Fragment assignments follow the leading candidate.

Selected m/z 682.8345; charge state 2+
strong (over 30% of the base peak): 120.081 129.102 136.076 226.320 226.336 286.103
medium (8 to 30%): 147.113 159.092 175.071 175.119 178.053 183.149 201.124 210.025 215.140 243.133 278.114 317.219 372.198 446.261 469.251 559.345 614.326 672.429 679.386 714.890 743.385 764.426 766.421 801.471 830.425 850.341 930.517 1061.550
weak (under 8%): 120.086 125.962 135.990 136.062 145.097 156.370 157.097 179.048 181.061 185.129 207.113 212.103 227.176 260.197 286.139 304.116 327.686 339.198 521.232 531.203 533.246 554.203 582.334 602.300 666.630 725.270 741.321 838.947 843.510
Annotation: y(1) (147.113) | y(2) (260.197) | y(3) (317.219) | y(4) (446.261) | y(5) (559.345) | y(6) (672.429) | y(7) (801.471) | y(8) (930.517) | y(9) (1061.550) | b(3) (304.116) | y(1)-H2O (129.102) | b(3)-H2O (286.103) | a(2) (175.071)
Rank 1: DSTMEEILEGLK (0.99)
Molecular formula: C57H97N13O23S; Precursor mass error: +0.3 ppm; Measured neutral mass: 1363.654 Da; Order taken from the database: D1-T3

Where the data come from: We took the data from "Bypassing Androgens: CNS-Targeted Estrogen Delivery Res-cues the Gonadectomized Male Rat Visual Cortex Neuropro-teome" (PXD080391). Taxonomy: Rattus norvegicus. Recorded for this sample: strain: Brown Norway; material: visual cortex. The digestion used trypsin. Run on Orbitrap Exploris 480.